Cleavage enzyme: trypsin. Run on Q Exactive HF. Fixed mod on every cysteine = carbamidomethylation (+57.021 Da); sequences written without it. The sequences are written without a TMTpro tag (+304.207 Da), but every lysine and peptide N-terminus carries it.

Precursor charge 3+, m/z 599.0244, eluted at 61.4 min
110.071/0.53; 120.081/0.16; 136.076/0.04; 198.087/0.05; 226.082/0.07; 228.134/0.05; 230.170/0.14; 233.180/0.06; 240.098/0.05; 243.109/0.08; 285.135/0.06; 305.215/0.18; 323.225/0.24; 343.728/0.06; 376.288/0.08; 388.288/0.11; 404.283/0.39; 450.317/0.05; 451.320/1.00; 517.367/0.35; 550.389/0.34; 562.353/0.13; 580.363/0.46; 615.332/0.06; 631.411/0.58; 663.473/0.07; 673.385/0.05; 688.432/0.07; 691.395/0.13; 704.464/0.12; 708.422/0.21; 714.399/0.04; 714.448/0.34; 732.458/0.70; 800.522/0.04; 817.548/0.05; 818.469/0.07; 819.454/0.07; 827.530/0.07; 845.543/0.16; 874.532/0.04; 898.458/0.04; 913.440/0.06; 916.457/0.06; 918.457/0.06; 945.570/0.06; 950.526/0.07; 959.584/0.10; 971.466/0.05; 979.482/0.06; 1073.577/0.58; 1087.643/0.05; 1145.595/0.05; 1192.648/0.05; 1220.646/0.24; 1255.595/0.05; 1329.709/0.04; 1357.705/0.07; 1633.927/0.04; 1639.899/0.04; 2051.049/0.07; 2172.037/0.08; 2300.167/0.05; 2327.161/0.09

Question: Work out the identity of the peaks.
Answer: 228.13 [internal-LN], 243.11 [internal-NQ], 305.22 [cleaved tag], 376.29 [a1], 404.28 [b1], 451.32 [y1], 517.37 [b2], 562.35 [y2-H2O], 580.36 [y2], 631.41 [b3], 691.40 [y3-NH3], 704.46 [a4], 708.42 [y3], 714.45 [b4-H2O], 732.46 [b4], 817.55 [a5], 818.47 [y4-H2O], 819.45 [y4-NH3], 827.53 [b5-H2O], 845.54 [b5], 950.53 [y5], 959.58 [b6], 1087.64 [b7]

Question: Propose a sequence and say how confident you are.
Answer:
#1 VLNTLNQQEK, probability 0.99

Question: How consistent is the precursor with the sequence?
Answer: The theoretical value, m/z 599.0238, yields a relative error of +1.0 ppm.

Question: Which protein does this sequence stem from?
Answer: Golgi brefeldin A resistant guanine nucleotide exchange factor 1 (Gbf1, F1M8X9), residues 597 to 606.

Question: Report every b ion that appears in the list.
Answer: b1, b2, b3, b4, b5, b6 and b7.

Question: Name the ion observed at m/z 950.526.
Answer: The peak at m/z 950.526 is the ion y5, which here means the last 5 residues (NQQEK), charge 1+.